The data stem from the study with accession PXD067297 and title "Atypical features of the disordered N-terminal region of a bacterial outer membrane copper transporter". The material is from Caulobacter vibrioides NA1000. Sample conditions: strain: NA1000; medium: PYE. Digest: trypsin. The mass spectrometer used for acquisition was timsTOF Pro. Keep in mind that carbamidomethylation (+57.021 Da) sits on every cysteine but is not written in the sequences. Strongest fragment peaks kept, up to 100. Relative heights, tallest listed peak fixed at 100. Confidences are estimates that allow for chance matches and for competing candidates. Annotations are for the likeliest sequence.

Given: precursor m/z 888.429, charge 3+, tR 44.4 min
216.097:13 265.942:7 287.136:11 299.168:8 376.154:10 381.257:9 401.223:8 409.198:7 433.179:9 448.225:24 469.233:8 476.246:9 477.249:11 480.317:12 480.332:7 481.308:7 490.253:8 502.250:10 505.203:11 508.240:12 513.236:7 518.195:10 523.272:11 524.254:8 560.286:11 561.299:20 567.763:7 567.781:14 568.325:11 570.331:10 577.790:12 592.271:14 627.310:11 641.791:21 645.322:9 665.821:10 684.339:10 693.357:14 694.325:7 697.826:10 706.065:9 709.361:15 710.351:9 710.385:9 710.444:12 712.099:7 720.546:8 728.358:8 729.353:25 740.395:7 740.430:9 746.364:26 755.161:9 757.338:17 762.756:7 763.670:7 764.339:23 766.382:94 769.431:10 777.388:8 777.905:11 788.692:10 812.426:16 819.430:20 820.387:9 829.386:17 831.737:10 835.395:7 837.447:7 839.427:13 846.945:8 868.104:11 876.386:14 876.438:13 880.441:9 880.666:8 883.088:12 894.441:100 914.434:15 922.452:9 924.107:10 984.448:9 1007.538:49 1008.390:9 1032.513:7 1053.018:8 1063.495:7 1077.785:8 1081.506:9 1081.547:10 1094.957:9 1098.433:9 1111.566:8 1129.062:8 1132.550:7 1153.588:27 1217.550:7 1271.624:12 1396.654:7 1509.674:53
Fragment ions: [(523.272, "y4"), (709.361, "y6 +SV"), (766.382, "y7 +G"), (894.441, "y8 +Q"), (1007.538, "y9 +I"), (577.790, "y10^2+ +F"), (1132.550, "y21^2+"), (645.322, "b8"), (746.364, "b9 +T"), (1509.674, "b16"), (876.438, "y8-18"), (469.233, "b6-18"), (627.310, "b8-18"), (728.358, "b9-18"), (216.097, "int. GGT"), (287.136, "int. GGTA"), (376.154, "int. M(+15.99)ID")]
Top candidate: IGGTASGTTPAYGM(+15.99)IDFIQGSVNYAR 90%
Chemical formula: C116H179N31O39S
Calculated mass: 2662.2697 Da
Backbone bonds with an ion: 9 of 25
Source protein: TonB-dependent outer membrane receptor ChvT (chvT, A0A0H3CCA6)
Protein positions: 892-917
Species: Caulobacter vibrioides
Neutral mass: 2662.265 Da